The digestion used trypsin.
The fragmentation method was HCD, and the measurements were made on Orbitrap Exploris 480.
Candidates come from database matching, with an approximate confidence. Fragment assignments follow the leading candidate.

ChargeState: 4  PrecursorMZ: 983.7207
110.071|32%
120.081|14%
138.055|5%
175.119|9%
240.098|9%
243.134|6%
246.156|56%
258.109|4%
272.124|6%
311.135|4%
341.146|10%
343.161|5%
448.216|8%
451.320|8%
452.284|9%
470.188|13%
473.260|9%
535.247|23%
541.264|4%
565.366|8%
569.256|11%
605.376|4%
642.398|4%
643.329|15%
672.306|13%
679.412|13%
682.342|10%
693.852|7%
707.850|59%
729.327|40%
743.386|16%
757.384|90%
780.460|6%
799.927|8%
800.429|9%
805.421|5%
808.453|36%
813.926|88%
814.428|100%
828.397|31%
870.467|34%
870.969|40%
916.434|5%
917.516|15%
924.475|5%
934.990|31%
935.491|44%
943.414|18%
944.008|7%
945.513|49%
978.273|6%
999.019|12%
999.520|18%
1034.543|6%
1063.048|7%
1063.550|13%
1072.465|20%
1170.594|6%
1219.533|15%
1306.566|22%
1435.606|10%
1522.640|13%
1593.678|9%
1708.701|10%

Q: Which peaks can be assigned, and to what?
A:
ion	m/z
immonium H	110.071
immonium F	120.081
y1	175.119
internal EQ-H2O	240.098
internal LE	243.134
y2	246.156
internal EQ	258.109
internal GVD	272.124
internal PGGE	341.146
internal AGVD	343.161
y4	448.216
b1	452.284
internal PGGEE	470.188
b5^2	473.260
y5	535.247
b2	565.366
internal PGGEEV	569.256
b9^2	643.329
y6	672.306
b3	679.412
b10^2	707.850
y7	729.327
b11^2	757.384
a4	780.460
b4	808.453
b12^2	813.926
b12^2 isotope	814.428
y8	828.397
b13^2	870.467
b13^2 isotope	870.969
a5	917.516
b14^2	934.990
b14^2 isotope	935.491
y9	943.414
b5	945.513
b15^2	999.019
b15^2 isotope	999.520
b16^2	1034.543
b17^2	1063.048
b17^2 isotope	1063.550
y10	1072.465
y11	1219.533
y12	1306.566
y13	1435.606
y14	1522.640
y15	1593.678
y16	1708.701

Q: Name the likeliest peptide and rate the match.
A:
- [TMTpro]-FLNEHPGGEEVLLEQAGVDASESFEDVGHSSDAR, probability 99%

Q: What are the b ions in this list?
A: b1, b2, b3, b4, b5, b9, b10, b11, b12, b13, b14, b15, b16 and b17.

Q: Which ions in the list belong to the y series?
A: y1, y2, y4, y5, y6, y7, y8, y9, y10, y11, y12, y13, y14, y15 and y16.

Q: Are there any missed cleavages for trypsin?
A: Count: 0.

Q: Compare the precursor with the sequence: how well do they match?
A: The calculated value is m/z 983.7190, and the resulting error is +1.7 ppm.